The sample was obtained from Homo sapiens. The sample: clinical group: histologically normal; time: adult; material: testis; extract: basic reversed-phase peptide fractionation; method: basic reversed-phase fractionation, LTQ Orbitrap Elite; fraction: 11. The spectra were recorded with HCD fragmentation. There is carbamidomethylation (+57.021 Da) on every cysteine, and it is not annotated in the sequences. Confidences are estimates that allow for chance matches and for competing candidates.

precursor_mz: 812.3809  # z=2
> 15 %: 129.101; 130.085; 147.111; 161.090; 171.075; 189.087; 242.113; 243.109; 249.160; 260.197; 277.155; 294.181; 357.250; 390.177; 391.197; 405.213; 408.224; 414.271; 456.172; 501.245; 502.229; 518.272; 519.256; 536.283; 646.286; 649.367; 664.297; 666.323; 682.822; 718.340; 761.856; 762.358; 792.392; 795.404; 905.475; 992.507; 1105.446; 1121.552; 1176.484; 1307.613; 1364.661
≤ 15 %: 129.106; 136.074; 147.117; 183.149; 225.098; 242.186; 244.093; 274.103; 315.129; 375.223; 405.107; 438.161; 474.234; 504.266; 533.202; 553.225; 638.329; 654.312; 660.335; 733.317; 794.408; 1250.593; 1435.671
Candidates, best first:
1) TSAGGEESLKCEDLK (confidence 0.99)
Molecular formula: C65H110N18O28S; Calculated monoisotopic mass: 1622.7458 Da; Precursor mass error: +0.9 ppm; Backbone bonds with an ion: 14 of 14; Protein match: TM2 domain-containing protein 1 (TM2D1, Q9BX74); Location: 38-52; Protein's organism: Homo sapiens; Residues whose order the peaks leave open: none
Annotation: y2 (260.20); y1 (147.11); y5 (664.30); y6 (792.39); b3-H2O (242.11); y1-H2O (129.10); b2-H2O (171.08); y9 (1121.55); y13^2+ (718.34); y8 (992.51); b2 (189.09); y12^2+ (682.82); a2 (161.09); y11 (1307.61); y5-H2O (646.29); y1-NH3 (130.09); y7 (905.48); y14^2+ isotope (762.36); y14^2+ (761.86); int CED (405.11); y13 (1435.67); int KCED (533.20); y3 (375.22); y10 (1250.59); int GGE (244.09); y2-H2O (242.19); int AGGE (315.13); y11^2+ (654.31); y4 (504.27)